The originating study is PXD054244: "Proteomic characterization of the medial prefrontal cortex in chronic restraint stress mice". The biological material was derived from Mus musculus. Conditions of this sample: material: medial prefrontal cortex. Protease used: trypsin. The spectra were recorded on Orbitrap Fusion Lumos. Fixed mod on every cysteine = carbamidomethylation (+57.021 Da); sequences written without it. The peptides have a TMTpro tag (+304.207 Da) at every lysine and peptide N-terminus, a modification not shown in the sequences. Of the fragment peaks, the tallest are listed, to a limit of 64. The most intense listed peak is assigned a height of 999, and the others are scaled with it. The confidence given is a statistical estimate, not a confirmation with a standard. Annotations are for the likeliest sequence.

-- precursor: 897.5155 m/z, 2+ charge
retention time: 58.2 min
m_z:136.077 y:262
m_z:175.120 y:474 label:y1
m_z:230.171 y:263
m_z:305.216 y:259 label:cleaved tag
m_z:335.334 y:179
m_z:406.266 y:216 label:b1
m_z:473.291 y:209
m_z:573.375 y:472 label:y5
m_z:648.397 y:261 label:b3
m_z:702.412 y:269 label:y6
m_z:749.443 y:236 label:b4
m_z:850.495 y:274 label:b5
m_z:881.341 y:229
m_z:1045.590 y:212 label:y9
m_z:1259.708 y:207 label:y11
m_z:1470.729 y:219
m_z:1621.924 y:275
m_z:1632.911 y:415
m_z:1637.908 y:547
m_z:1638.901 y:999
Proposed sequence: TELTTLEEVLSVR
Confidence: confident
Modified residues: only the fixed ones
Elemental formula: C72[13C]7H137N17[15N]2O27
Precursor error: +3.2 ppm
Bonds covered: 8 of 12
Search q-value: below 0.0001
Protein: Protein tweety homolog 1 (Ttyh1, Q9D3A9)
Protein's organism: Mus musculus
Observed mass: 1793.016 Da
Order not fixed by the main ion series: L6-E7, V9-V12